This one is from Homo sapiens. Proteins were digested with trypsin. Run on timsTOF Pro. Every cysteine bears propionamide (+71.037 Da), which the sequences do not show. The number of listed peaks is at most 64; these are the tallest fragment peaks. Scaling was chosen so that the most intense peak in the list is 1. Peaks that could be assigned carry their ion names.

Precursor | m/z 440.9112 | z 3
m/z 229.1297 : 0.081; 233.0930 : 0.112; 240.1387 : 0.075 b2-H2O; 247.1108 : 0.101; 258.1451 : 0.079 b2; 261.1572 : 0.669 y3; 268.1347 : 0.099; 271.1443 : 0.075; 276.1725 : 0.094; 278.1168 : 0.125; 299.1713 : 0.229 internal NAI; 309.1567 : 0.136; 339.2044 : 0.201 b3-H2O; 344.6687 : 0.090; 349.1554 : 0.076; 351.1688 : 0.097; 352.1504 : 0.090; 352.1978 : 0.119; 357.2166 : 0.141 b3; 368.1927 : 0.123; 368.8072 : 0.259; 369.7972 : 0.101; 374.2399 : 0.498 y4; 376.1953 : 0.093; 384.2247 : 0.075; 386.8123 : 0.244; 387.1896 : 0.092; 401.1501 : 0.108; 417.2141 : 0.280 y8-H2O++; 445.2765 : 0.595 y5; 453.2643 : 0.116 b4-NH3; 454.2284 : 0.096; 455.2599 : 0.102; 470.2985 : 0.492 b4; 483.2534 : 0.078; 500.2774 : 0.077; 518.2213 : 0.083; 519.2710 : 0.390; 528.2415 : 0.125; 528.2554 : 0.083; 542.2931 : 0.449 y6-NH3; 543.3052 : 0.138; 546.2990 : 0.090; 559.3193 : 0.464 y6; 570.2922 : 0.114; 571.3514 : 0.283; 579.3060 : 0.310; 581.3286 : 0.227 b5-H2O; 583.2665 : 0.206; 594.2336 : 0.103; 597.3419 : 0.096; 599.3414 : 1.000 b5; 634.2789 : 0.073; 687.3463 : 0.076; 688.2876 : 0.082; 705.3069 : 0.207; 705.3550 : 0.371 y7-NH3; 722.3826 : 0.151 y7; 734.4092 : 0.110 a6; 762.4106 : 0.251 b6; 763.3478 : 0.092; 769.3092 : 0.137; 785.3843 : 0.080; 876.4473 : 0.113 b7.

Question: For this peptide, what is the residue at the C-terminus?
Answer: It is lysine (K).

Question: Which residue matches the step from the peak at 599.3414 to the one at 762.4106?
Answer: Measured gap 163.0692 versus residue mass 163.0633: a match to tyrosine (Y).

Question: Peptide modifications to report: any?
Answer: Nope.

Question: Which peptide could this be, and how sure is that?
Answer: KEVLEYNAIGGK
Est. probability: 0.99

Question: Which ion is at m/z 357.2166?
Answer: The ion at m/z 357.2166 is b3, corresponding to the first 3 residues (KEV), charge 1+.

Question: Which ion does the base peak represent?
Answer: m/z 599.3414 is due to b5, that is, the first 5 residues (KEVLE), charge 1+.